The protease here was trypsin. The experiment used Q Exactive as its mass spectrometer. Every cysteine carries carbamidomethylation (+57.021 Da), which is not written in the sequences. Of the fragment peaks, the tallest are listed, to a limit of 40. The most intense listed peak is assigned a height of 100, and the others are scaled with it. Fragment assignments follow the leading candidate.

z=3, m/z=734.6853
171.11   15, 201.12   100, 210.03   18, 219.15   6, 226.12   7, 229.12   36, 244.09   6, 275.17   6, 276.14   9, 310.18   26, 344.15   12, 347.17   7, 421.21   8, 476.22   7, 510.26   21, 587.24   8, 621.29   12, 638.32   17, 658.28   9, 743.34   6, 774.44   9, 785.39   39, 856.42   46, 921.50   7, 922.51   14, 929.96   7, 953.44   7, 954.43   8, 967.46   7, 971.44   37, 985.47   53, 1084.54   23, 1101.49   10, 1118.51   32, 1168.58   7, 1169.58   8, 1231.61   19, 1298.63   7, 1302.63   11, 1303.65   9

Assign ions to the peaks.
y2	310.18
y4	510.26
y5	638.32
y6	785.39
y7	856.42
y8	985.47
y9	1084.54
y10	1231.61
y16++	929.96
b2	229.12
b3	344.15
b5	587.24
b6	658.28
b9	971.44
b10	1118.51
y3-H2O	421.21
y5-NH3	621.29
y8-H2O	967.46
b9-H2O	953.44
b9-NH3	954.43
b10-NH3	1101.49
a2	201.12
internal NE	244.09
internal FQ	276.14
internal AFQ	347.17
internal EAFQ	476.22

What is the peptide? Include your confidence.
1. DLDNEANKAFVEAFQAEYK - 99%

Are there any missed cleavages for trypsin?
1 altogether: after K8.